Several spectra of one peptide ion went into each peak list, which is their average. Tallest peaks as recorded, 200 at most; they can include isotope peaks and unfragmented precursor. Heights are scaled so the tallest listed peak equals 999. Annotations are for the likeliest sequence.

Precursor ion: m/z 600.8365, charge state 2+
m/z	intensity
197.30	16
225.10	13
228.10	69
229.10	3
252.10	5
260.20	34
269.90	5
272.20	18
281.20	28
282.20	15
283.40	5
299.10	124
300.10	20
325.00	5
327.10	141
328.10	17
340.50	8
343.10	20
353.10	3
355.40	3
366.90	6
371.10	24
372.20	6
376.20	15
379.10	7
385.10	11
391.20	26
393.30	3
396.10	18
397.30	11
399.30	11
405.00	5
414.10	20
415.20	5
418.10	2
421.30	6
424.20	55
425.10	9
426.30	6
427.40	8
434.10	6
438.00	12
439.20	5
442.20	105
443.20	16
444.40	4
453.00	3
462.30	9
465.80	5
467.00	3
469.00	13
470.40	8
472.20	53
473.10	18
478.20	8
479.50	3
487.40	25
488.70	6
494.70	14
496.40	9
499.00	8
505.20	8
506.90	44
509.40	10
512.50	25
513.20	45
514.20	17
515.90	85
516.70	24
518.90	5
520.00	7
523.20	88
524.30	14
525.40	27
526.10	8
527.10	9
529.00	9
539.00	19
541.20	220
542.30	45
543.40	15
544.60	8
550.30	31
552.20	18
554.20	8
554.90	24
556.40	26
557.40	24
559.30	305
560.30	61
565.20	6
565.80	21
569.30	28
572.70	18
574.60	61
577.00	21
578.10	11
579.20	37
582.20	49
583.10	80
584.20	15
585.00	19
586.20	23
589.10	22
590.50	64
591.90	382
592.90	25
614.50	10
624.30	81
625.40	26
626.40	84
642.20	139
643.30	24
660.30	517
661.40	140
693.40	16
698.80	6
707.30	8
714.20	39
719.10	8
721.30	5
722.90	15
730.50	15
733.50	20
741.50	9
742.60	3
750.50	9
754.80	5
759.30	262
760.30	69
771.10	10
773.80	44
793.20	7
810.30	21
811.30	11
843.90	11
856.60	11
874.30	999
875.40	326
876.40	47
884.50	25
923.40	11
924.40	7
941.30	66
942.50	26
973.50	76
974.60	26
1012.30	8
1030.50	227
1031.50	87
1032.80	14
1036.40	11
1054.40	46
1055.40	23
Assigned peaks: y2 +LK = 260.20, y3 +M = 391.20, y5 +PA = 559.30, y6 +T = 660.30, y7 +V = 759.30, y8 +D = 874.30, y9 +V = 973.50, y10 +G = 1030.50, y10++ = 515.90, b3 +GIG = 228.10, b4 +V = 327.10, b5 +D = 442.20, b7 +VT = 642.20, b9 +PA = 810.30, b10 +M = 941.30, b11 +L = 1054.40, b5-H2O = 424.20, b6-H2O = 523.20, b7-H2O = 624.30, a4 = 299.10, a6 = 513.20, b6 or y5-H2O = 541.20, precursor-H2O++ = 591.90, b5-H2O iso1 = 425.10, b5 iso1 = 443.20, b6-H2O iso1 = 524.30, y5 iso1 = 560.30, b7-H2O iso1 = 625.40, y6 iso1 = 661.40, y7 iso1 = 760.30, b9 iso1 = 811.30, y8 iso1 = 875.40, y9 iso1 = 974.60, y10 iso1 = 1031.50, b11 iso1 = 1055.40
Rank 1: GIGVDVTPAMLK
Match probability: 99%
Calculated monoisotopic mass: 1199.6584 Da
Explained intensity: 71%
Cleavages seen: 9 of 11
Protein match: Isocitrate dehydrogenase [NADP] (icd, P08200)
Protein positions: 36-47
Protein's organism: Escherichia coli
Residues the ladder does not order: G1-I2, P8-A9

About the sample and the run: Source species: Escherichia coli. Precursors were fragmented using CID. Fragments were measured at unit resolution, so match them within 0.5 m/z.